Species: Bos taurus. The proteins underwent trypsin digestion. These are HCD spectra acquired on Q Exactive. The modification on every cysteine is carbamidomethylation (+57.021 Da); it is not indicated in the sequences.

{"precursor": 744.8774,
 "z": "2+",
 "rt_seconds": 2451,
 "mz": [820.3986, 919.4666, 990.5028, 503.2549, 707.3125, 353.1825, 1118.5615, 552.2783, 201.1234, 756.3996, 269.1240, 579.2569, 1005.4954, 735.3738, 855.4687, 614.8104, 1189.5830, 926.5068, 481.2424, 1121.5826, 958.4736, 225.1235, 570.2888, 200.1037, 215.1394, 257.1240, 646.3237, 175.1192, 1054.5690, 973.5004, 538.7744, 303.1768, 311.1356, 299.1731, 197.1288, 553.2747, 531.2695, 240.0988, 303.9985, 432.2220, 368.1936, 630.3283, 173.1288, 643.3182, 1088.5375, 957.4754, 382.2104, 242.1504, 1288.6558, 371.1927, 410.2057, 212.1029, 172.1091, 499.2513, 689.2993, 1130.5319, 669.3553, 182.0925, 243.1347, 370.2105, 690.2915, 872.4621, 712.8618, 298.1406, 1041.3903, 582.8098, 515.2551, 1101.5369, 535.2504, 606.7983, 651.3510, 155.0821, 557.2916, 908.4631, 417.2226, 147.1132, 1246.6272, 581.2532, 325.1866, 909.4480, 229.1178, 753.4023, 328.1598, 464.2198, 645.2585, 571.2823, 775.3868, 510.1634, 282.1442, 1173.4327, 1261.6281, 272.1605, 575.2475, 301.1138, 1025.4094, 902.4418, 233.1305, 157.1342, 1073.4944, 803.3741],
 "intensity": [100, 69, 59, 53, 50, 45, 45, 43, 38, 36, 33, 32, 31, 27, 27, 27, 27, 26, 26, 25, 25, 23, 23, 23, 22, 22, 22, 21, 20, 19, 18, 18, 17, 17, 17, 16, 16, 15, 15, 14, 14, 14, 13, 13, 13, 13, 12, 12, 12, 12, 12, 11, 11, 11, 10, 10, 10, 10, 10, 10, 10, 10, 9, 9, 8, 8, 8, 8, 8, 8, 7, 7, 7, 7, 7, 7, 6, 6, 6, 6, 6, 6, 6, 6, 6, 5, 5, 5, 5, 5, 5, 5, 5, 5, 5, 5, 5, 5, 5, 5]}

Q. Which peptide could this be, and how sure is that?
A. ELQQAVLQM[+15.9949]EQR 0.99

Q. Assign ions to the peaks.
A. 172.1091 is QA-CO internal, 175.1192 is y1, 200.1037 is QA internal, 215.1394 is a2, 225.1235 is b2-H2O, 242.1504 is LQ internal, 243.1347 is b2, 257.1240 is QQ internal, 299.1731 is QAV internal, 303.1768 is y2, 328.1598 is QQA internal, 353.1825 is b3-H2O, 370.2105 is LQQ internal, 371.1927 is b3, 432.2220 is y3, 481.2424 is b4-H2O, 499.2513 is b4, 515.2551 is y4-CH4SO, 552.2783 is b5-H2O, 570.2888 is b5, 579.2569 is y4, 614.8104 is y10-H2O 2+, 643.3182 is y5-CH4SO, 651.3510 is b6-H2O, 669.3553 is b6, 689.2993 is y5-H2O, 690.2915 is y5-NH3, 707.3125 is y5, 756.3996 is y6-CH4SO, 803.3741 is y6-NH3, 820.3986 is y6, 855.4687 is y7-CH4SO, 902.4418 is y7-NH3, 919.4666 is y7, 926.5068 is y8-CH4SO, 990.5028 is y8, 1054.5690 is y9-CH4SO, 1101.5369 is y9-NH3, 1118.5615 is y9, 1246.6272 is y10